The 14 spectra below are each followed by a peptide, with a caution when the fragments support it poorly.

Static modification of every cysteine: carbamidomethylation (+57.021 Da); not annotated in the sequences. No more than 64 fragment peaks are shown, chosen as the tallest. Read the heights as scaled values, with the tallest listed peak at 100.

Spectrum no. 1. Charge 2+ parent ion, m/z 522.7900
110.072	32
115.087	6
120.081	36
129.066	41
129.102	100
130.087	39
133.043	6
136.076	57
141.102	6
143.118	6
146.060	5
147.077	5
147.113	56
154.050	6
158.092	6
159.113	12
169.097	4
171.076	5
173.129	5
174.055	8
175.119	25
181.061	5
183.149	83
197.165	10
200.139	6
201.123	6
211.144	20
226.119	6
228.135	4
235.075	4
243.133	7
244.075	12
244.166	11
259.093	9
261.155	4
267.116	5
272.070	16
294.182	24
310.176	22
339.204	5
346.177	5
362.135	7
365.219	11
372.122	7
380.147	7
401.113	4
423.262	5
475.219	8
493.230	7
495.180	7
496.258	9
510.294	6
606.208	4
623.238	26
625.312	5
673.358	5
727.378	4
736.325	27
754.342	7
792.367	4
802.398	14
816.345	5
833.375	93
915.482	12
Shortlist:
1. KLEYSLYK isolated at M+1 (90%)
Marked peaks: y1-H2O (129.102) | y1-NH3 (130.087) | immonium Y (136.076) | y1 (147.113) | y2 (310.176) | int. EYS-H2O (362.135) | int. EYS (380.147) | y3 (423.262) | int. LEYS (493.230) | y4 (510.294) | y5 (673.358) | y6 (802.398) | y7 (915.482)

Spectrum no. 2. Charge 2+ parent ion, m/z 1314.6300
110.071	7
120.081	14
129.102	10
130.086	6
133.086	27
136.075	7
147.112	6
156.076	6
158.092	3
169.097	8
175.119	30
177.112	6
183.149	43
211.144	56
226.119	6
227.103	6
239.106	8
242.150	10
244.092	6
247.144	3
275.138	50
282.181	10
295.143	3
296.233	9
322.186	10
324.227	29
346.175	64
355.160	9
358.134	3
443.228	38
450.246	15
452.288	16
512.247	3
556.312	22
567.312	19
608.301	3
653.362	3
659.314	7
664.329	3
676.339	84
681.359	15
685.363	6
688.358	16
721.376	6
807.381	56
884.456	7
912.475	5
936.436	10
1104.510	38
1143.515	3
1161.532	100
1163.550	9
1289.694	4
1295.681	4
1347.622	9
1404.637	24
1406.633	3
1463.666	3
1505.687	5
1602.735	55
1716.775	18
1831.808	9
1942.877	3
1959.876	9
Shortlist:
1. (+27.99)-FVAPIIQDNPTGWGPAEMPEQFR (90%)
Marked peaks: immonium F (120.081) | y1-NH3 (158.092) | int. AP (169.097) | y1 (175.119) | int. PI-CO (183.149) | int. PI (211.144) | int. GPA (226.119) | int. PE (227.103) | int. IQ (242.150) | int. QD (244.092) | a2 (247.144) | b2 (275.138) | int. API (282.181) | y2 (322.186) | int. PII (324.227) | b3 (346.175) | int. PEQ (355.160) | int. QDN (358.134) | b4 (443.228) | y3 (450.246) | int. PIIQ (452.288) | b5 (556.312) | int. PIIQD (567.312) | y5-NH3 (659.314) | y5 (676.339) | int. PIIQDN (681.359) | y6 (807.381) | b8 (912.475) | y9 (1104.510) | y10-H2O (1143.515) | y10 (1161.532) | y11 (1347.622) | y12 (1404.637) | y13 (1505.687) | y14 (1602.735) | y15 (1716.775) | y16 (1831.808) | y17 (1959.876)

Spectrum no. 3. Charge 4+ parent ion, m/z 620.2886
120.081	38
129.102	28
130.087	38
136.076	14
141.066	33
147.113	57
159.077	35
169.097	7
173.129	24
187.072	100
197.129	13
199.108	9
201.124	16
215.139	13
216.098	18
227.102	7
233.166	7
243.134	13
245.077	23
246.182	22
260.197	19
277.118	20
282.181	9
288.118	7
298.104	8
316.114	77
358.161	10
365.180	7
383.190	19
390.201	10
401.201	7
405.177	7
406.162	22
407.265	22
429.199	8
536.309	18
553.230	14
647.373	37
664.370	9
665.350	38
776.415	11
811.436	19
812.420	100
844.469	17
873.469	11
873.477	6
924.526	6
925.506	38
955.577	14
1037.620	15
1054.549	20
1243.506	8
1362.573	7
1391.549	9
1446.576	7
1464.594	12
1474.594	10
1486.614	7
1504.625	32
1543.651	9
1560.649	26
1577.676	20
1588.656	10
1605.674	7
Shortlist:
1. LSQIDDLYQEFNTPEGASSVVK and a calcium ion in place of two protons (+37.947 Da), position not fixed by the fragments (40%)
Marked peaks: immonium F (120.081) | y1-H2O (129.102) | y1-NH3 (130.087) | immonium Y (136.076) | y1 (147.113) | y3++ (173.129) | b2 (201.124) | int. GAS (216.098) | y2 (246.182) | int. QEF (405.177) | y7 (647.373) | y8 (776.415) | y9 (873.469) | b10 (1243.506) | b12-H2O (1486.614) | b12 (1504.625) | a13 (1577.676) | b13-NH3 (1588.656) | b13 (1605.674)

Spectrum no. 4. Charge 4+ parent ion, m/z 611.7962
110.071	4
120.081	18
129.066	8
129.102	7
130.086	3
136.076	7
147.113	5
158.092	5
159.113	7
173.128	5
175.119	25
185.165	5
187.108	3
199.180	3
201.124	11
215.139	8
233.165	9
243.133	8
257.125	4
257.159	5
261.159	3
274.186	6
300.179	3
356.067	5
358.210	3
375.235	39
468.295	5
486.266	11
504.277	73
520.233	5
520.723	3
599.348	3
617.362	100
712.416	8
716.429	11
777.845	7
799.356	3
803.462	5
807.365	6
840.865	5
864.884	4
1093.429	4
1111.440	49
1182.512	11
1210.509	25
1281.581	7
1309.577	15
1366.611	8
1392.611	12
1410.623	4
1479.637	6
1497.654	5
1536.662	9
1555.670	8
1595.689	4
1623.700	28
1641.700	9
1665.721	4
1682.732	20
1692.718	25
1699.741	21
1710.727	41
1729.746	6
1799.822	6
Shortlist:
1. AGQSCLIVEDVVTSGSSVLETVR, carrying a calcium ion in place of two protons (+37.947 Da) at an undetermined site (90%)
Marked peaks: b2 (129.066) | y1-NH3 (158.092) | int. SV-CO (159.113) | int. VT-CO (173.128) | y1 (175.119) | int. SV (187.108) | int. VT (201.124) | int. LE-CO (215.139) | int. LE (243.133) | b3 (257.125) | y2-NH3 (257.159) | y2 (274.186) | y5-H2O++ (300.179) | y3-NH3 (358.210) | y3 (375.235) | y4-H2O (486.266) | y4 (504.277) | y5-H2O (599.348) | y5 (617.362) | y6 (716.429) | y7 (803.462) | b10-H2O (1093.429) | b10 (1111.440) | a11 (1182.512) | b11 (1210.509) | a12 (1281.581) | b12 (1309.577) | b13-H2O (1392.611) | b13 (1410.623) | b14-H2O (1479.637) | b14 (1497.654) | b15-H2O (1536.662) | b16-H2O (1623.700) | b16 (1641.700) | b17-H2O (1710.727)

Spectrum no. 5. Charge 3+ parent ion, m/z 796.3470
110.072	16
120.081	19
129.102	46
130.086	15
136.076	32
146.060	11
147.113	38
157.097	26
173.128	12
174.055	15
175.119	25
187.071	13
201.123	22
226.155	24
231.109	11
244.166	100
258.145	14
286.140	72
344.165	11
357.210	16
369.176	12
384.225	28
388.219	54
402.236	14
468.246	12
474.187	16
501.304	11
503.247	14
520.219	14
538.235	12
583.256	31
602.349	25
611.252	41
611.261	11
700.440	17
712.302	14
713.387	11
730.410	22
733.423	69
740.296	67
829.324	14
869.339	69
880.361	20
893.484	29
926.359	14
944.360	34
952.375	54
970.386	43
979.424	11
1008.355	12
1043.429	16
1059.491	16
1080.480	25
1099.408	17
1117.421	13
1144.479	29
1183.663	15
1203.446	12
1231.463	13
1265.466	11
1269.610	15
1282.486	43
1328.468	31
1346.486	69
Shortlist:
1. SDRDHEETM(+15.99)NDFYQTVGTPK isolated at M+1 (99%)
Marked peaks: immonium H (110.072) | immonium F (120.081) | y1-H2O (129.102) | y1-NH3 (130.086) | immonium Y (136.076) | y1 (147.113) | int. VG (157.097) | int. TV-CO (173.128) | int. TV (201.123) | y2-H2O (226.155) | y2 (244.166) | int. TVG (258.145) | y4-H2O (384.225) | y4 (402.236) | y5 (501.304) | int. RDHE (538.235) | a5 (583.256) | y6 (602.349) | b5 (611.252) | a6 (712.302) | y7-NH3 (713.387) | y7 (730.410) | b6 (740.296) | b7 (869.339) | b8-H2O (952.375) | b8 (970.386) | b9-H2O (1099.408) | b9 (1117.421) | b10 (1231.463) | y11 (1269.610) | b11-CH4SO (1282.486) | b11 (1346.486)

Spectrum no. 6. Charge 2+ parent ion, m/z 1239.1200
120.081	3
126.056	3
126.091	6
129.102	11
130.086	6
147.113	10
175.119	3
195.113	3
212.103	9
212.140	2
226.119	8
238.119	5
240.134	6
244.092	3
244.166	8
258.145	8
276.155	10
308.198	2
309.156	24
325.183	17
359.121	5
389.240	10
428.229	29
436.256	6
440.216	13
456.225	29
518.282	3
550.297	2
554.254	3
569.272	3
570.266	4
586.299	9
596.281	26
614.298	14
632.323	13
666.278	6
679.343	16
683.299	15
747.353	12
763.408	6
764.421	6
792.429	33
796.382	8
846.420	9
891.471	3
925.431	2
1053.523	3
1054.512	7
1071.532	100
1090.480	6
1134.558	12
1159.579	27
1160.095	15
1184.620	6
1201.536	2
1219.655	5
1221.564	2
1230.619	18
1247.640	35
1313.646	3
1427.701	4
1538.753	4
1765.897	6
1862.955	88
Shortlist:
1. GTPPNFPPIQNEIPQVDNEIEK isolated at M+1 (99%)
Marked peaks: immonium F (120.081) | y1-H2O (129.102) | y1-NH3 (130.086) | y1 (147.113) | int. PP (195.113) | int. PN (212.103) | int. PQ (226.119) | b3-H2O (238.119) | int. NE (244.092) | y2-H2O (258.145) | y2 (276.155) | int. PPI (308.198) | int. PPN (309.156) | int. DNE (359.121) | y3 (389.240) | int. PPIQ (436.256) | int. PQVD (440.216) | int. PPNF (456.225) | y4 (518.282) | int. PPIQN (550.297) | int. PQVDN (554.254) | a6 (586.299) | b6-H2O (596.281) | b6 (614.298) | y5 (632.323) | int. PPIQNE (679.343) | int. PQVDNE (683.299) | y6 (747.353) | y7 (846.420) | y9-H2O (1053.523) | y9-NH3 (1054.512) | y9 (1071.532) | y20++ (1159.579) | y10 (1184.620) | y11 (1313.646) | y12 (1427.701) | y15 (1765.897) | y16 (1862.955)

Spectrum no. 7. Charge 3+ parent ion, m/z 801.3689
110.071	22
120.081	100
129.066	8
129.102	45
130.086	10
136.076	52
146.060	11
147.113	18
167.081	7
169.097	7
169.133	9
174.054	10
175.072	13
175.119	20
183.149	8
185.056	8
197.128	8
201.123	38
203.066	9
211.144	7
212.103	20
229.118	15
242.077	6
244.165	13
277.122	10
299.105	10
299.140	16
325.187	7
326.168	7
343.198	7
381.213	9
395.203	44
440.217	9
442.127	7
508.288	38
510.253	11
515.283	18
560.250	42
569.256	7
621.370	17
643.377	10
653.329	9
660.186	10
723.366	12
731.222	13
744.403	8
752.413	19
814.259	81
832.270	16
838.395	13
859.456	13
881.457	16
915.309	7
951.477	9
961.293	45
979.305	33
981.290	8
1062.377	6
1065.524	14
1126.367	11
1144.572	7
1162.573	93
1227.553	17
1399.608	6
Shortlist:
1. QDEWLM(+15.99)YDFDALTDKPSSPK (75%)
Marked peaks: immonium F (120.081) | y1-H2O (129.102) | y1-NH3 (130.086) | immonium Y (136.076) | y1 (147.113) | y2 (244.165) | y5 (515.283) | y6 (643.377) | y8 (859.456)

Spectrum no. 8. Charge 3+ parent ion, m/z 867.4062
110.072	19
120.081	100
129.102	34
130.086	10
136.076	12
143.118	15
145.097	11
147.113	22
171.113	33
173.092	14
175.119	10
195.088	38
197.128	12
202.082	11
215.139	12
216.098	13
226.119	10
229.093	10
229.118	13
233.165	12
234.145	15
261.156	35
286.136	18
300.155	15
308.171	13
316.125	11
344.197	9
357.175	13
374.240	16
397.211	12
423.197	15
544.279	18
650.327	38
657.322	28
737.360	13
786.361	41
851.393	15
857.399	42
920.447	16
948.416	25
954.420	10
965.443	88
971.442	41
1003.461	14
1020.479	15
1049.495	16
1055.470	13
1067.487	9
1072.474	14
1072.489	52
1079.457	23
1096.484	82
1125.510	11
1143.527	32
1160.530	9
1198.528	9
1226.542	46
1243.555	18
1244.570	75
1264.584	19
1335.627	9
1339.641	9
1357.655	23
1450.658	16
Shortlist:
1. GHLDNISNNMFITATNAEN(-17.03)GELNK (70%)
Marked peaks: immonium H (110.072) | immonium F (120.081) | y1-H2O (129.102) | y1-NH3 (130.086) | int. TA-CO (145.097) | y1 (147.113) | int. TA (173.092) | b2 (195.088) | int. IT-H2O (197.128) | int. SN (202.082) | int. IT (215.139) | int. TN (216.098) | int. NN (229.093) | int. LD (229.118) | y2 (261.156) | int. GEL (300.155) | b3 (308.171) | int. SNN (316.125) | int. ELN (357.175) | y3 (374.240) | b4 (423.197) | b6 (650.327) | y6 (657.322) | b7 (737.360) | y7 (786.361) | b8 (851.393) | y8 (857.399) | b9-NH3 (948.416) | y9-NH3 (954.420) | b9 (965.443) | y9 (971.442) | y10-NH3 (1055.470) | y10 (1072.489) | b10-NH3 (1079.457) | b10 (1096.484) | y11-H2O (1125.510) | y11 (1143.527) | b11 (1243.555) | y12 (1244.570) | y13-H2O (1339.641) | y13 (1357.655)

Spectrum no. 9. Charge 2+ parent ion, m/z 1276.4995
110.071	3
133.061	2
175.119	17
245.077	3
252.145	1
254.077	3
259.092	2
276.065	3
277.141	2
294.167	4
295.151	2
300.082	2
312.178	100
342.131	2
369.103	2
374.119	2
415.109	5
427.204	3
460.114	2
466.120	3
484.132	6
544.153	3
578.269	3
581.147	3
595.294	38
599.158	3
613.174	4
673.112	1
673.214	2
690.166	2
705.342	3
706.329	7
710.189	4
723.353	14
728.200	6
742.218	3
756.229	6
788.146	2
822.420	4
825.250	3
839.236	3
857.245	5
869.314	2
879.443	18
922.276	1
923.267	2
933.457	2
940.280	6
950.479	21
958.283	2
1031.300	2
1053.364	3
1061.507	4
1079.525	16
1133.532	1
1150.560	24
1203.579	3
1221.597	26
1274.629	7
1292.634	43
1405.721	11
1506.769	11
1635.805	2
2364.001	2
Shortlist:
1. DCS(+79.97)DDDEETIAAAEAGVQPADHR (95%)
Marked peaks: immonium H (110.071) | y1 (175.119) | int. DE (245.077) | int. EE (259.092) | b2 (276.065) | y2-H2O (294.167) | y2-NH3 (295.151) | y2 (312.178) | int. DEE (374.119) | y3 (427.204) | b4-H3PO4 (460.114) | y5-NH3 (578.269) | y5 (595.294) | b5 (673.112) | b6-H3PO4 (690.166) | y6-H2O (705.342) | y6-NH3 (706.329) | y6 (723.353) | b6 (788.146) | y7 (822.420) | y8 (879.443) | y9-NH3 (933.457) | y9 (950.479) | y10-H2O (1061.507) | y10 (1079.525) | y11-NH3 (1133.532) | y11 (1150.560) | y12-H2O (1203.579) | y12 (1221.597) | y13-H2O (1274.629) | y13 (1292.634) | y14 (1405.721) | y15 (1506.769) | y16 (1635.805)

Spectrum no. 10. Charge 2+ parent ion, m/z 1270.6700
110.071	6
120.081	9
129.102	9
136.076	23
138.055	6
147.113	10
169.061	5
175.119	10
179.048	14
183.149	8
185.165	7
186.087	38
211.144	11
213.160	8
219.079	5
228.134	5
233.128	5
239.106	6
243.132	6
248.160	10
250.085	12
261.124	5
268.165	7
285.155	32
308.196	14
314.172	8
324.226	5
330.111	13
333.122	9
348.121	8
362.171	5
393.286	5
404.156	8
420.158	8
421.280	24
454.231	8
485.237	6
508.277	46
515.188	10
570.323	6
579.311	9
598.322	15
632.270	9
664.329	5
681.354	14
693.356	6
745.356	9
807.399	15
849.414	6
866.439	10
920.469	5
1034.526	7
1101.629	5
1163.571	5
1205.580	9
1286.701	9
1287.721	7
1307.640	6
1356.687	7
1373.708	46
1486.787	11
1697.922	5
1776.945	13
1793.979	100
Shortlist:
1. GQVIEAM(+15.99)PPILPLENINNAPYTK isolated at M+2 (99%)
Marked peaks: y1-H2O (129.102) | immonium Y (136.076) | y1 (147.113) | b2-NH3 (169.061) | int. PI-CO (183.149) | int. VI-CO (185.165) | b2 (186.087) | int. PI (211.144) | int. VI (213.160) | int. AM(+15.99) (219.079) | int. QV (228.134) | int. PY-CO (233.128) | int. IE (243.132) | y2 (248.160) | int. PY (261.124) | b3 (285.155) | int. PPI (308.196) | int. IEA (314.172) | int. PIL (324.226) | int. EAM(+15.99)-H2O (330.111) | int. EAM(+15.99) (348.121) | int. PYT (362.171) | int. PPIL (421.280) | int. PLEN (454.231) | y4 (508.277) | a6 (570.323) | y5 (579.311) | b6 (598.322) | b7-CH4SO (681.354) | y6 (693.356) | b7 (745.356) | y7 (807.399) | y9 (1034.526) | b11-CH4SO (1101.629) | y10 (1163.571) | y12-NH3 (1356.687) | y12 (1373.708) | y13 (1486.787) | y16-NH3 (1776.945) | y16 (1793.979)

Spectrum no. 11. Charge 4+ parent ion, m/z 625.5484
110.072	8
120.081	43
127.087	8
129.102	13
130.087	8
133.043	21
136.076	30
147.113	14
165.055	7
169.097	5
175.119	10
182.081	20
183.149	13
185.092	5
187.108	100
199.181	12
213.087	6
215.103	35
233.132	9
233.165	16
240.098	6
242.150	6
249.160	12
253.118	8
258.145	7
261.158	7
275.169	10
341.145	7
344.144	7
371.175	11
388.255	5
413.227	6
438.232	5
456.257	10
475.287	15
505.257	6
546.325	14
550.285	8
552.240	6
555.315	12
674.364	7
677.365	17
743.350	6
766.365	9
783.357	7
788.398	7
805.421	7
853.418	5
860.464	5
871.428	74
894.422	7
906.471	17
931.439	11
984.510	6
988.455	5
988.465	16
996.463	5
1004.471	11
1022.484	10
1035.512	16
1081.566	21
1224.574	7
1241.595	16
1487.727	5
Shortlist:
1. LYDVTTSACFVCPIPSHHHTR isolated at M+1 (90%)
Marked peaks: immonium H (110.072) | immonium F (120.081) | immonium C(cam) (133.043) | immonium Y (136.076) | y1 (175.119) | a2 (249.160) | int. CPI (371.175) | y3 (413.227) | y4 (550.285) | y7-H2O (853.418) | y7 (871.428) | y15-H2O++ (894.422) | y8 (984.510) | y17++ (1004.471) | y9 (1081.566) | y10-NH3 (1224.574) | y10 (1241.595) | y12 (1487.727)

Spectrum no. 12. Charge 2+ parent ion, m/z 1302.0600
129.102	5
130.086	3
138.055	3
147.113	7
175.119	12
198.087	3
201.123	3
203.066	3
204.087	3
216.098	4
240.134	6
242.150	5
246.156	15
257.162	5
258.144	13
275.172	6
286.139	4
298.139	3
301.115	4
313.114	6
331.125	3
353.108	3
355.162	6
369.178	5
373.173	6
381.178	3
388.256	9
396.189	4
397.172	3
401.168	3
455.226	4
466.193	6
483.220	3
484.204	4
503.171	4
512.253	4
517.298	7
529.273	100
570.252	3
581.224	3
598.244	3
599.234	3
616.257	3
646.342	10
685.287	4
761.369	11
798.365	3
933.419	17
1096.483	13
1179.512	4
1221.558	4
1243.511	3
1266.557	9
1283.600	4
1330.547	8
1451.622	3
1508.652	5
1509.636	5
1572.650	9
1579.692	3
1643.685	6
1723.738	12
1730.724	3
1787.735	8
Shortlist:
1. DSQN(+0.98)GLSLGSAGGQSM(+15.99)YGDDEELQK (95%)
Marked peaks: y1-H2O (129.102) | y1-NH3 (130.086) | y1 (147.113) | int. GSA-H2O (198.087) | b2 (203.066) | int. GSA (216.098) | y2-H2O (257.162) | y2-NH3 (258.144) | y2 (275.172) | int. N(+0.98)GL (286.139) | int. QN(+0.98)G (301.115) | b3-H2O (313.114) | b3 (331.125) | int. N(+0.98)GLS (373.173) | y3 (388.256) | b5 (503.171) | y4 (517.298) | b6-H2O (598.244) | b6-NH3 (599.234) | b6 (616.257) | y5 (646.342) | y6 (761.369) | b8-H2O (798.365) | y8 (933.419) | y9 (1096.483) | y10-CH4SO (1179.512) | y10 (1243.511) | y11-CH4SO (1266.557) | y11 (1330.547) | y13-CH4SO (1451.622) | y14-CH4SO (1508.652) | y14 (1572.650) | y15-CH4SO (1579.692) | y15 (1643.685) | y17-CH4SO (1723.738) | y16 (1730.724) | y17 (1787.735)

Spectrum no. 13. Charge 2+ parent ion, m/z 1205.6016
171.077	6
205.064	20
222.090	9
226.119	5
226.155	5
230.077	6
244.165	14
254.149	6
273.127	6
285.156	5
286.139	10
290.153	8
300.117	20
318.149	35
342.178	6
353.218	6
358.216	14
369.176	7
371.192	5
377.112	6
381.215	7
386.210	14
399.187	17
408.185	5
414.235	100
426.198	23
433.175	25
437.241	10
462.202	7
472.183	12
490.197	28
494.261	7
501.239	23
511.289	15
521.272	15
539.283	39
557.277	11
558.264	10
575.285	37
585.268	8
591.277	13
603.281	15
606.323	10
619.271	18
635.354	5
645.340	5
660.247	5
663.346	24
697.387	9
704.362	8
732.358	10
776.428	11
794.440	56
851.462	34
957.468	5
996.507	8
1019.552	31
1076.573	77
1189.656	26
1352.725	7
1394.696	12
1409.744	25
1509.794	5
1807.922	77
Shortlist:
1. M(+15.99)GLDGIP(+15.99)GEVGYIGPAGPP(+15.99)GIP(+15.99)GPK (70%)
Marked peaks: int. P(+15.99)G (171.077) | b2 (205.064) | int. GPA (226.119) | y2-H2O (226.155) | y2 (244.165) | b3-CH4SO (254.149) | int. GLD (286.139) | a3 (290.153) | int. P(+15.99)GE (300.117) | b3 (318.149) | b4-CH4SO (369.176) | int. PP(+15.99)GI (381.215) | int. DGIP(+15.99) (399.187) | y4 (414.235) | b5-CH4SO (426.198) | b4 (433.175) | a5 (462.202) | b5-H2O (472.183) | b5 (490.197) | int. PP(+15.99)GIP(+15.99) (494.261) | b6-CH4SO (539.283) | a6 (575.285) | b6-H2O (585.268) | b6 (603.281) | int. P(+15.99)GEVGY (619.271) | y7 (697.387) | y8 (794.440) | y9 (851.462) | y11 (1019.552) | y12 (1076.573) | y13 (1189.656) | y14 (1352.725) | y15 (1409.744) | y19 (1807.922)

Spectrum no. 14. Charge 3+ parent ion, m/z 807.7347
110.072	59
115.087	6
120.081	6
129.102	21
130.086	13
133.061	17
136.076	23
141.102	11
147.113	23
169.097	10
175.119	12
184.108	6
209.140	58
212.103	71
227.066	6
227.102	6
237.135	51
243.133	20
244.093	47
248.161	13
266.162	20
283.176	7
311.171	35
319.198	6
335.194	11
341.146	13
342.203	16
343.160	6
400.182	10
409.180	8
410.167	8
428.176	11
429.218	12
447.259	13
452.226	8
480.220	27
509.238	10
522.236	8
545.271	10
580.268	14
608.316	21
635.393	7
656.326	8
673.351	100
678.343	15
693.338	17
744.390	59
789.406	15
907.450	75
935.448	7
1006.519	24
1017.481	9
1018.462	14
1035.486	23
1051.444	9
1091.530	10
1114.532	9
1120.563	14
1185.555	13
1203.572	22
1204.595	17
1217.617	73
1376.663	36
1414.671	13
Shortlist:
1. DQVHKPDNTPAPNVYAPENSVK isolated at M+1 (99%)
Marked peaks: immonium H (110.072) | y1-H2O (129.102) | y1-NH3 (130.086) | immonium Y (136.076) | int. PA-CO (141.102) | y1 (147.113) | int. PA (169.097) | int. PN-CO (184.108) | int. VH-CO (209.140) | int. PN (212.103) | b2-NH3 (227.066) | int. PE (227.102) | int. VH (237.135) | b2 (244.093) | int. HK (266.162) | int. PNV (311.171) | int. PEN (341.146) | b3 (343.160) | int. PDNT (428.176) | y4 (447.259) | a4 (452.226) | b4 (480.220) | b9-H2O++ (509.238) | int. PNVYA (545.271) | b5 (608.316) | y6-NH3 (656.326) | y6 (673.351) | y7 (744.390) | y8 (907.450) | y9 (1006.519) | b9-H2O (1017.481) | b9-NH3 (1018.462) | b9 (1035.486) | b10-H2O (1114.532) | y10 (1120.563) | b11-H2O (1185.555) | b11 (1203.572) | y11 (1217.617) | b13 (1414.671)

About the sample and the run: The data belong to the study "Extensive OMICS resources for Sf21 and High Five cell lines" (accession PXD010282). Species in the dataset: Spodoptera frugiperda and Trichoplusia ni. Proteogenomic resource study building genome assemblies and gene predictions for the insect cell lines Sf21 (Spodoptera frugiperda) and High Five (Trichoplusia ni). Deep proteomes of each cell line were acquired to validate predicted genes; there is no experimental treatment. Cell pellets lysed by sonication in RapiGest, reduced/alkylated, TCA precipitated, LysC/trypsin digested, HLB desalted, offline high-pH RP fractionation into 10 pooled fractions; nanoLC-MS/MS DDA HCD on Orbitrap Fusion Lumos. The enzyme used for digestion was trypsin. Note that fragments of known charge are reported as if singly charged.